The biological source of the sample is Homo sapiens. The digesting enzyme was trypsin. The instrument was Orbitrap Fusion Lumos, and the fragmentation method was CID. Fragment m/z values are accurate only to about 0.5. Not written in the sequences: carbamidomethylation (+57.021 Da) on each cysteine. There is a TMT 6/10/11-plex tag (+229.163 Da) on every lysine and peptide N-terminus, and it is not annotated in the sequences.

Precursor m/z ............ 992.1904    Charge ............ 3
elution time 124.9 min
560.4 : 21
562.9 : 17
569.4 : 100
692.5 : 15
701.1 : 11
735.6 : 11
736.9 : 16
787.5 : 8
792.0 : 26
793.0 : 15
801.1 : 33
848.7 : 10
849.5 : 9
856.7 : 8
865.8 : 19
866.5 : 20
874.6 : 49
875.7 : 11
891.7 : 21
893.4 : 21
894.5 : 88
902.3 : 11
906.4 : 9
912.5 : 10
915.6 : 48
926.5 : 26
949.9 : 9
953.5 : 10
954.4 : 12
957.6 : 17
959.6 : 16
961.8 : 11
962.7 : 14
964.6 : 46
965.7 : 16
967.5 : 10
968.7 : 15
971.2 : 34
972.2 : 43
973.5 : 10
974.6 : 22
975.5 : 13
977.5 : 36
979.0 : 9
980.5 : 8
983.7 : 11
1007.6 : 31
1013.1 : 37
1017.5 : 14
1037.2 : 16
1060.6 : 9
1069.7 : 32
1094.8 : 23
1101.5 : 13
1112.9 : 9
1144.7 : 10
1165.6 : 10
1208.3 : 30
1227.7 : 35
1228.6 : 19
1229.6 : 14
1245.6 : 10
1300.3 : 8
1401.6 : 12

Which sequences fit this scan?
#1 HREDIEDYISLFPLDDVQPSK: 99%

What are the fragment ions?
| m/z | ion |
|---|---|
| 560.4 | y3 |
| 787.5 | y5 |
| 902.3 | y6 |
| 1017.5 | y7 |
| 1227.7 | y9 |
| 983.7 | y15++ |
| 562.9 | b7++ |
| 701.1 | b9++ |
| 801.1 | b11++ |
| 874.6 | b12++ |
| 1037.2 | b15++ |
| 1094.8 | b16++ |
| 1208.3 | b18++ |
| 1300.3 | b20++ |
| 792.0 | b11-H2O++ |
| 735.6 | b10-H2O++ or y11-H2O++ |
| 1228.6 | y9 isotope |

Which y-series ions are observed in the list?
y3, y5, y6, y7, y9 and y15.